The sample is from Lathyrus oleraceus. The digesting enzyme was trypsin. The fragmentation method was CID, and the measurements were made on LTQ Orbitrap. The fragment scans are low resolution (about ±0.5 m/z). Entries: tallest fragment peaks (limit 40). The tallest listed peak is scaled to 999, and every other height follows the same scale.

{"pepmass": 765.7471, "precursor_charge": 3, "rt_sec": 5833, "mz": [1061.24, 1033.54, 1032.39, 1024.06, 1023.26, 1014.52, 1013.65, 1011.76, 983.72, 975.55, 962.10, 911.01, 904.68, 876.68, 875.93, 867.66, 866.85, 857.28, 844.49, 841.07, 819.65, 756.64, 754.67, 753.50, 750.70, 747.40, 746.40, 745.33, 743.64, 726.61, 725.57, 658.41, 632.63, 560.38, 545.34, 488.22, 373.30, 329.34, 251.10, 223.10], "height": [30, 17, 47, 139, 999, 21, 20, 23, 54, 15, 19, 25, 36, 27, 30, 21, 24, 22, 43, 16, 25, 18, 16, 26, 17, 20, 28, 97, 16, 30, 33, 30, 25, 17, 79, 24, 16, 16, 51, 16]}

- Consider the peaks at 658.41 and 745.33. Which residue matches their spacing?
  Gap 86.92: serine (S), residue mass 87.03.

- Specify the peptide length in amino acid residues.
  21 residues long.

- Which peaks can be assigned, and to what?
  488.22 is y4+ | 545.34 is y5+ | 658.41 is y6+ | 745.33 is y7+ | 844.49 is y8+ | 1032.39 is y10+ | 1023.26 is y19++ | 251.10 is b2+ | 819.65 is b15++ | 875.93 is b16++ | 904.68 is b17++ | 1011.76 is b19++ | 1061.24 is b20++ | 746.40 is y7+ iso1 | 1033.54 is y10+ iso1

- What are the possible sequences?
  HIPVISDKEMLGMVSIGDVVR - almost certain

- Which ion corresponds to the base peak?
  m/z 1023.26 corresponds to y19++, i.e. the last 19 residues (PVISDKEMLGMVSIGDVVR), charge 2+.